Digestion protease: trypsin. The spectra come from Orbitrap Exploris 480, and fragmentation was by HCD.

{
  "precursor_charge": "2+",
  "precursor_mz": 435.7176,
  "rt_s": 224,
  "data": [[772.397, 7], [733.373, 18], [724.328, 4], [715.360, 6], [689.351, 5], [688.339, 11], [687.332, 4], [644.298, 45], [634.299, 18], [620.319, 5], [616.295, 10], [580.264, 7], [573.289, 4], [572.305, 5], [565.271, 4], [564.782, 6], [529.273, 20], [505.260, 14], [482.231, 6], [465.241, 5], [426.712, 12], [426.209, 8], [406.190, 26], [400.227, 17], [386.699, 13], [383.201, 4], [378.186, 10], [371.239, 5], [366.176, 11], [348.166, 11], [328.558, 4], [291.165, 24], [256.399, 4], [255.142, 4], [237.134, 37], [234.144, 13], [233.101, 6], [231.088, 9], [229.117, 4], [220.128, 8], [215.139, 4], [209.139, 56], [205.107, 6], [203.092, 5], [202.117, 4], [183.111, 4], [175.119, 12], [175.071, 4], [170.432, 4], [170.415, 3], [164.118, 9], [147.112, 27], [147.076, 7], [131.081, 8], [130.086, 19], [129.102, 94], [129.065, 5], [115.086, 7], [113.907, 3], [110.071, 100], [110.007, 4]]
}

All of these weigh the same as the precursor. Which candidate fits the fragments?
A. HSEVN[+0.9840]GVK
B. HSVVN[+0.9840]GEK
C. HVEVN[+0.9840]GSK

The peptide is HVEVN[+0.9840]GSK (C). Matched fragment ions of the b and y series: 3 for A, 3 for B and 12 for C.

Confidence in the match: high
Interpreted peaks:
  110.071 H immonium
  129.102 y1-H2O
  130.086 y1-NH3
  147.112 y1
  209.139 a2
  229.117 internal-VE
  234.144 y2
  237.134 b2
  291.165 y3
  348.166 b3-H2O
  366.176 b3
  406.190 y4
  426.712 p-H2O++
  465.241 b4
  505.260 y5
  580.264 b5
  616.295 y6-H2O
  634.299 y6
  715.360 y7-H2O
  724.328 b7
  733.373 y7